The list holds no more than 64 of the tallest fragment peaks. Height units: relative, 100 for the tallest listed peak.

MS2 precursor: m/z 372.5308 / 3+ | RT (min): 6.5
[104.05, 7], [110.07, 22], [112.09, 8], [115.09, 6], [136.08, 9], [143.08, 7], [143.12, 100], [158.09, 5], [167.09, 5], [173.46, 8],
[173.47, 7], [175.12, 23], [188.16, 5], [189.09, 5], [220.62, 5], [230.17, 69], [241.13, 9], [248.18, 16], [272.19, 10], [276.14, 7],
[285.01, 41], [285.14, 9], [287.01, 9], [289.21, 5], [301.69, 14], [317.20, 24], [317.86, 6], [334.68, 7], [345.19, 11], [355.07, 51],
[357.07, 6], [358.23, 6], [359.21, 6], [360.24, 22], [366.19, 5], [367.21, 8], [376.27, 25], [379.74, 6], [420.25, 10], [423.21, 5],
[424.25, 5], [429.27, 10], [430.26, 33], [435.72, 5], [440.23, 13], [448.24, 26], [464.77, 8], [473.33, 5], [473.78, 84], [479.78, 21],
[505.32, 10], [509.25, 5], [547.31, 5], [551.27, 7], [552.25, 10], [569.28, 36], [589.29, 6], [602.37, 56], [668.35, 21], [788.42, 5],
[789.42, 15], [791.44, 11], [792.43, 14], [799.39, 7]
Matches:
- [TMT6plex]-SMVEH[Carbamidomethyl]AR (prob. 90%)
Chemical formula: C43[13C]4H79N14[15N]O14S | Error: -4.5 ppm | Share of listed intensity explained: 33% | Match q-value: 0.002 | Source protein: Proteasome alpha-type subunits domain-containing protein (CTHT_0029600, G0S8E5) | Taxon: Chaetomium thermophilum | Residues whose order the peaks leave open: none
Ion assignments: 104.05 (M immonium), 110.07 (H immonium), 112.09 (R-NH3 immonium), 158.09 (y1-NH3+), 175.12 (y1+), 220.62 (y3++), 230.17 (whole tag), 276.14 (y4-H2O++), 285.14 (y4++), 289.21 (a1+), 317.20 (b1+), 334.68 (y5++), 420.25 (a2+), 423.21 (y3-NH3+), 435.72 (b5++), 440.23 (y3+), 448.24 (b2+), 547.31 (b3+), 551.27 (y4-H2O+), 552.25 (y4-NH3+), 569.28 (y4+), 668.35 (y5+), 799.39 (y6+)

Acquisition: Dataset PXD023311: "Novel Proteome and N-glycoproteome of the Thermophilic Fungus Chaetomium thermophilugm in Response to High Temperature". This sample is of Thermochaetoides thermophila origin. Recorded for this sample: strain: CGMCC 3.17990; material: mycelium; medium: CCM medium; time: 3 days growth; temperature: 30, 50 and 55 °C mixed in one TMT set; fraction: 14. Protease for the digest: trypsin. The fragmentation method was HCD, and the measurements were made on Q Exactive Plus.